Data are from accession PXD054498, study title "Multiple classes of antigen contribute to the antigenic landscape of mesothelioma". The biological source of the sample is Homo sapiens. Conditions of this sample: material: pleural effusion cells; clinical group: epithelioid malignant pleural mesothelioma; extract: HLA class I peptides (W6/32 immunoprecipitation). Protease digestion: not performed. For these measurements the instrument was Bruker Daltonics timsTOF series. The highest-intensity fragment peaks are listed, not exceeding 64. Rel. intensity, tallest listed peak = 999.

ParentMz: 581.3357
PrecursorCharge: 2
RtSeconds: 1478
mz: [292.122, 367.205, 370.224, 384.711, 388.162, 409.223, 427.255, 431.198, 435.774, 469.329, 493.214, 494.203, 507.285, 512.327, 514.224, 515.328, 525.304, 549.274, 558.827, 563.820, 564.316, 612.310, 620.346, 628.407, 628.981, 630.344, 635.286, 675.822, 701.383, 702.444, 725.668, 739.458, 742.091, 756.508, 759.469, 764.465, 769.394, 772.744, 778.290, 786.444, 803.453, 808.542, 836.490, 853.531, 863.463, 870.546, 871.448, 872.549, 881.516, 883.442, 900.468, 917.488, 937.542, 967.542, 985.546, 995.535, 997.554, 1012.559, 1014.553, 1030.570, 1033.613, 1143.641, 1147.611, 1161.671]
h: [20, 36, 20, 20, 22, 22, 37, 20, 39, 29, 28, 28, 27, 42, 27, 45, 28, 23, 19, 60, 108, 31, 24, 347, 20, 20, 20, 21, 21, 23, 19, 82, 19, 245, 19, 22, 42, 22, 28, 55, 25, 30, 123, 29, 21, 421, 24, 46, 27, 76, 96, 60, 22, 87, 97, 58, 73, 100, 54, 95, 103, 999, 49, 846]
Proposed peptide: QYNKLRNLL, 99%
PTMs: none | Calculated mass: 1160.6666 Da | Mass error: -8.4 ppm | Share of listed intensity explained: 50% | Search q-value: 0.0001 | From protein: DIS3-like exonuclease 1 (DIS3L, Q8TF46) | Protein positions: 99-107 | Taxon: Homo sapiens | Neutral mass: 1160.657 Da | Residues whose order the peaks leave open: none
Peak assignments: 292.122 [b2] | 388.162 [b3-H2O] | 427.255 [y7-NH3^2] | 435.774 [y7^2] | 507.285 [b8-NH3^2] | 512.327 [internal-NKLR] | 515.328 [y4] | 628.407 [y5] | 739.458 [y6-NH3] | 756.508 [y6] | 803.453 [b6] | 853.531 [y7-NH3] | 870.546 [y7] | 900.468 [b7-NH3] | 917.488 [b7] | 1012.559 [b8-H2O] | 1030.570 [b8] | 1033.613 [y8] | 1161.671 [precursor]